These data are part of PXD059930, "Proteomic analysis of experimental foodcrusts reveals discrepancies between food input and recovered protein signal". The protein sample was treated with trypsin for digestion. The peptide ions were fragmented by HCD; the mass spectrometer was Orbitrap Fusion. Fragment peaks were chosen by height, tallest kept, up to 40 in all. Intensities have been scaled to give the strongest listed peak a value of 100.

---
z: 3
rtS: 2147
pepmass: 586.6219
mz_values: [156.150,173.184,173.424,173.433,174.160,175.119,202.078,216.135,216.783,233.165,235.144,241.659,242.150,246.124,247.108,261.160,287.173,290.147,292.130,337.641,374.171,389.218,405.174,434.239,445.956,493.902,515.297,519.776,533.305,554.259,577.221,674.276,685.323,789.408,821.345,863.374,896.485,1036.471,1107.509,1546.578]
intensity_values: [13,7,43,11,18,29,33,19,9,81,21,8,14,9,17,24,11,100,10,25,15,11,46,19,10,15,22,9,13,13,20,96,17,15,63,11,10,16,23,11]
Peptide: FLQYVASKFPGDN(+0.98)DR - near certain
Molecular formula: C80H116N20O25
Share of listed intensity explained: 67%
Bond coverage: 10 of 14
Observed mass: 1756.844 Da
Stretches of unproven order: F1-L2, Y4-V5, S7-K8, G11-D12
Annotation: y1 at 175.12, internal SK at 216.14, a2 at 233.17, internal LQ at 242.15, b2 at 261.16, internal ASK at 287.17, y2 at 290.15, internal QY at 292.13, y6 2+ at 337.64, b3 at 389.22, y3 at 405.17, internal ASKF at 434.24, y10 2+ at 554.26, y5 at 577.22, y6 at 674.28, y12 2+ at 685.32, y7 at 821.35, y9 at 1036.47, y10 at 1107.51